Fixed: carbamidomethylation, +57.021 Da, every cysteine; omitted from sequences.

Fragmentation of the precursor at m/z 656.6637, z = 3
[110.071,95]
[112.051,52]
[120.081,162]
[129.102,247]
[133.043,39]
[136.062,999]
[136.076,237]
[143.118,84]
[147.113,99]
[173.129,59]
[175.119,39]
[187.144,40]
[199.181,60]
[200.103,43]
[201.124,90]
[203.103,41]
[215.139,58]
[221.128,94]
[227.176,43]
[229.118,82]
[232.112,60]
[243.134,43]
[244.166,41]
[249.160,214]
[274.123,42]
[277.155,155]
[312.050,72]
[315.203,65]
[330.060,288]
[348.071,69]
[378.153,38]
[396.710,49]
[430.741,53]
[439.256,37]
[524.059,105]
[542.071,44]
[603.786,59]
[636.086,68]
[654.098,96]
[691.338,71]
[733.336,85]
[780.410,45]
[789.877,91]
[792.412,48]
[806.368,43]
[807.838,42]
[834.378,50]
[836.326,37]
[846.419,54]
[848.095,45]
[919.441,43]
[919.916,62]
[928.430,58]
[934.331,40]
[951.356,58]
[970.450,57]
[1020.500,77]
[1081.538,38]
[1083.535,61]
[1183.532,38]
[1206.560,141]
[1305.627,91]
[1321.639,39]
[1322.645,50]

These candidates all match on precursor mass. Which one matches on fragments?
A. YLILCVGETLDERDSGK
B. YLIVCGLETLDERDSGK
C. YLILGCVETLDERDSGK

Answer: A, YLILCVGETLDERDSGK.

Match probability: 99%
Peak assignments: 129.102 -> y1-H2O, 133.043 -> immonium C(cam), 136.076 -> immonium Y, 147.113 -> y1, 249.160 -> a2, 277.155 -> b2, 603.786 -> y11++, 691.338 -> y6, 733.336 -> y13++, 789.877 -> y14++, 806.368 -> y7, 846.419 -> y15++, 919.441 -> y8, 1020.500 -> y9, 1206.560 -> y11, 1305.627 -> y12